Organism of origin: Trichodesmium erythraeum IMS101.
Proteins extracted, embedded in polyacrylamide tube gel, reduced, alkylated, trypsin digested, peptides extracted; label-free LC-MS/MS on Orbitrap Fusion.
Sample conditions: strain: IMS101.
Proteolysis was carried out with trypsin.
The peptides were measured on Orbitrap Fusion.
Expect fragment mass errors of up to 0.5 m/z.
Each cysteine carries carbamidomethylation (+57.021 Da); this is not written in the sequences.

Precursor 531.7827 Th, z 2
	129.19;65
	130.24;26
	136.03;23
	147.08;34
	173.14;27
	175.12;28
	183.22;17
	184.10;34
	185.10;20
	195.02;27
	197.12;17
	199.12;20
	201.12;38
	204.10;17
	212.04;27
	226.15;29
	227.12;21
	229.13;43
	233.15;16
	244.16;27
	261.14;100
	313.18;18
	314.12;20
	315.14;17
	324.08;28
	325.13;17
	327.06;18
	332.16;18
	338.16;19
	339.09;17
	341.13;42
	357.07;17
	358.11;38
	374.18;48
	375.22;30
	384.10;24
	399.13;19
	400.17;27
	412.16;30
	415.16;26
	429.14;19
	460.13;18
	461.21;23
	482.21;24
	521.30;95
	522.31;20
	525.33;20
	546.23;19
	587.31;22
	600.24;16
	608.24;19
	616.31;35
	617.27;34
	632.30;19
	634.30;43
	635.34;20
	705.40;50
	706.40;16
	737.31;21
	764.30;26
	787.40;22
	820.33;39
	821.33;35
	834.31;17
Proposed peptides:
  NNEAIFLNK: very high, 99%
Mods: none
Formula: C47H75N13O15
Calculated monoisotopic mass: 1061.5506 Da
Error: +0.3 ppm
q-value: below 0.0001
Protein's organism: Trichodesmium erythraeum
Stretches of unproven order: none
Fragment assignments: 147.08 [y1+], 201.12 [a2+], 212.04 [b2-NH3+], 229.13 [b2+], 261.14 [y2+], 341.13 [b3-NH3+], 358.11 [b3+], 374.18 [y3+], 412.16 [b4-NH3+], 429.14 [b4+], 521.30 [y4+], 522.31 [y4+ M+1], 634.30 [y5+], 635.34 [y5+ M+1], 705.40 [y6+], 706.40 [y6+ M+1], 834.31 [y7+]